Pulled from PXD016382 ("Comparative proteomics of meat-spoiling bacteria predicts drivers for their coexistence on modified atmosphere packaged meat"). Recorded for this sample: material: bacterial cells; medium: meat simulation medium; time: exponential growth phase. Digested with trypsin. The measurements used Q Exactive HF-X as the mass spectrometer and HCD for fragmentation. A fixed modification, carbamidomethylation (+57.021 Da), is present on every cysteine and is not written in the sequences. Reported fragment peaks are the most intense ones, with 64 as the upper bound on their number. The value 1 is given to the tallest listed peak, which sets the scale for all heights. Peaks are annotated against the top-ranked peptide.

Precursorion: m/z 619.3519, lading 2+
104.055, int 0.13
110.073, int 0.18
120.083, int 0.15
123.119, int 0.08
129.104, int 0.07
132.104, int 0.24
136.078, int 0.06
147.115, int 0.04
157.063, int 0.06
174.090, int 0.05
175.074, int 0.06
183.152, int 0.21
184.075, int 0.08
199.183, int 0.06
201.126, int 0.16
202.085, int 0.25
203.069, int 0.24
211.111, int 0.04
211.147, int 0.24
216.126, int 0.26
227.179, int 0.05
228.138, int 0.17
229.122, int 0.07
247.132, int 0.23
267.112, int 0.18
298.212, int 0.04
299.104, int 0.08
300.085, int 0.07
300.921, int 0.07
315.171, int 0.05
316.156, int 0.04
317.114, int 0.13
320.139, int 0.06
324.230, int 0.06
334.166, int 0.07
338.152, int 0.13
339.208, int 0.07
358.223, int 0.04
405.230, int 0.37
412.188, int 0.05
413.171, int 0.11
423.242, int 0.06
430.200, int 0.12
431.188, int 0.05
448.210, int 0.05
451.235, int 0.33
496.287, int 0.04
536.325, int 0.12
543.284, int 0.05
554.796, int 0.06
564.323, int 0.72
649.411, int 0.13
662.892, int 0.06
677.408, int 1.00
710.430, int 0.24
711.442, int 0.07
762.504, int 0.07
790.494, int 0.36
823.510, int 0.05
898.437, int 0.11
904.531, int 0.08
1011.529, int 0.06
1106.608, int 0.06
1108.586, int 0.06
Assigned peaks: H immonium (110.073), y1 (132.104), internal NS-CO (174.090), internal SD-CO (175.074), internal NS-H2O (184.075), internal LL-CO (199.183), internal NS (202.085), internal SD (203.069), internal LL (227.179), internal LN (228.138), y2-H2O (229.122), y2 (247.132), b2 (267.112), internal NSD-H2O (299.104), internal LNS (315.171), y3-H2O (316.156), internal NSD (317.114), b3-H2O (320.139), y3 (334.166), b3 (338.152), b6^2 (339.208), a4 (423.242), y4-H2O (430.200), y4-NH3 (431.188), y4 (448.210), b4 (451.235), b9^2 (496.287), a5 (536.325), y5-H2O (543.284), b5 (564.323), a6 (649.411), b6 (677.408), b7 (790.494), b8 (904.531), b10 (1106.608)
Top candidate: HEALLLLNSDL
Probability correct: 0.99
Elemental formula: C55H92N14O18
Intensity explained: 65%
Bonds covered: 9 of 10
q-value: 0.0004
Source protein: CAP-associated domain-containing protein (CKN69_11180, A0A2R8A0U8)
Organism: Carnobacterium divergens
Precursor neutral mass: 1236.689 Da
Residues whose order the peaks leave open: H1-E2